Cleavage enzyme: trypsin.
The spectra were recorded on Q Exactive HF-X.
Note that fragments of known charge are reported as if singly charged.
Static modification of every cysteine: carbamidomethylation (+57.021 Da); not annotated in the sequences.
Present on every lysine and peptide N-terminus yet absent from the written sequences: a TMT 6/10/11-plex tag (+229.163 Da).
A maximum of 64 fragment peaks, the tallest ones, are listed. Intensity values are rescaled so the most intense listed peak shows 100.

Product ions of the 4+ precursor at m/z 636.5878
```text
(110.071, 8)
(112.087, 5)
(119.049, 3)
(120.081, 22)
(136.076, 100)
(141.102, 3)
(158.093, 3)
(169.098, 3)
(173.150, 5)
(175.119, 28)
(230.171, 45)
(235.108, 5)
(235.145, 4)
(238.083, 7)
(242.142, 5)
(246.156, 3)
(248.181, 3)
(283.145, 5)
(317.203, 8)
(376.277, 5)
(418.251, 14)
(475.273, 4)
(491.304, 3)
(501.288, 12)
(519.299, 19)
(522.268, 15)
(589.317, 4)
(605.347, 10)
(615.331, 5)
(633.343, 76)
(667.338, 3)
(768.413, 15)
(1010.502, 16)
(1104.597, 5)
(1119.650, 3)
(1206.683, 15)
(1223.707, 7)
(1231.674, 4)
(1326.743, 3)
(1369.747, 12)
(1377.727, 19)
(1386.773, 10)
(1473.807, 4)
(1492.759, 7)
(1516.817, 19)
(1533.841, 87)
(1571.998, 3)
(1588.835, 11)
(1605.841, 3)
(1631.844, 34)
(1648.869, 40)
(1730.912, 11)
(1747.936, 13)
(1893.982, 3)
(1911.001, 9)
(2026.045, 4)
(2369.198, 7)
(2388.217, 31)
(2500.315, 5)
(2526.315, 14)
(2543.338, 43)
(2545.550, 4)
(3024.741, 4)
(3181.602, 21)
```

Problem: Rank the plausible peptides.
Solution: STTNYVDFYSTKRPSYR
Probability: 99%
Alternative assignments: none close

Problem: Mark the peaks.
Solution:
175.119: y1
522.268: y4
1223.707: y8
1386.773: y9
1533.841: y10
1648.869: y11
1747.936: y12
1911.001: y13
317.203: b1
418.251: b2
519.299: b3
633.343: b4
1010.502: b7
158.093: y1-NH3
1119.650: y7-NH3
1206.683: y8-NH3
1369.747: y9-NH3
1516.817: y10-NH3
1631.844: y11-NH3
1730.912: y12-NH3
1893.982: y13-NH3
501.288: b3-H2O
615.331: b4-H2O
491.304: a3
605.347: a4
2543.338: p
112.087: imm R-NH3
120.081: imm F
136.076: imm Y
230.171: cleaved tag

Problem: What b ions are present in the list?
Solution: b1, b2, b3, b4 and b7.

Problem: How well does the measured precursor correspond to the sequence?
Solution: Calculated m/z: 636.5878; error: 0.0 ppm.

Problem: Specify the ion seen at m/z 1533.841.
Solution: The m/z 1533.841 peak is y10, meaning the last 10 residues (FYSTKRPSYR), charge 1+.

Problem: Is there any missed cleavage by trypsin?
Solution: Count: 1. Location: after K12.